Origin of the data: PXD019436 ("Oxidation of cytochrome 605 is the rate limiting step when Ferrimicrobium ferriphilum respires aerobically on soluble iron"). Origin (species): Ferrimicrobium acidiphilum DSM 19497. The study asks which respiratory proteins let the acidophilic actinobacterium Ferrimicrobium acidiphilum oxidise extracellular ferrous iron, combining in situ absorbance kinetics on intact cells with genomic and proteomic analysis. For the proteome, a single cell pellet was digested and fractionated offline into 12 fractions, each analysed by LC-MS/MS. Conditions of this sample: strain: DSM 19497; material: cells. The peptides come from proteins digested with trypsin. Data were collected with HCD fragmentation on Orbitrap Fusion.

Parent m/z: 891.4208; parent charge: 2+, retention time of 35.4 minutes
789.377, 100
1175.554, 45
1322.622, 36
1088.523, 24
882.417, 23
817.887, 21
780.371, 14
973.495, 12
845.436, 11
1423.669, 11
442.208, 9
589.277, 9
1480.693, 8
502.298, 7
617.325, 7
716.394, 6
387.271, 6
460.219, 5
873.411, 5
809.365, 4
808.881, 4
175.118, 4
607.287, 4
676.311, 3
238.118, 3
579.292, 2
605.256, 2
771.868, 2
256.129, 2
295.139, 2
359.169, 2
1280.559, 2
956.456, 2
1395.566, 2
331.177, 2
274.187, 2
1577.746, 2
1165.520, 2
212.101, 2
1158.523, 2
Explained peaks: 175.118 (y1); 274.187 (y2); 387.271 (y3); 502.298 (y4); 617.325 (y5); 716.394 (y6); 845.436 (y7); 973.495 (y8); 1088.523 (y9); 1175.554 (y10); 1322.622 (y11); 1423.669 (y12); 1480.693 (y13); 1577.746 (y14); 789.377 (y14++); 817.887 (y15++); 359.169 (b4); 460.219 (b5); 607.287 (b6); 1165.520 (b11); 1395.566 (b13); 1158.523 (y10-NH3); 780.371 (y14-H2O++); 808.881 (y15-H2O++); 442.208 (b5-H2O); 589.277 (b6-H2O); 676.311 (b7-H2O); 331.177 (a4); 579.292 (a6); 882.417 (precursor-H2O++); 212.101 (internal GPG); 238.118 (internal PGT-H2O); 256.129 (internal PGT); 605.256 (internal PGTFSN(deam))
Candidate: FGPGTFSN(deam)QEVDDIVR (confidence 0.95)
Elemental formula: C78H116N20O28
Theoretical neutral mass: 1780.8268 Da
Bonds covered: 15 of 15
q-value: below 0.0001
From protein: Menaquinol-cytochrome c reductase cytochrome c subunit (qcrC, A0A0D8FWD7)
Protein's organism: Ferrimicrobium acidiphilum
Neutral mass: 1780.827 Da
Order taken from the database: none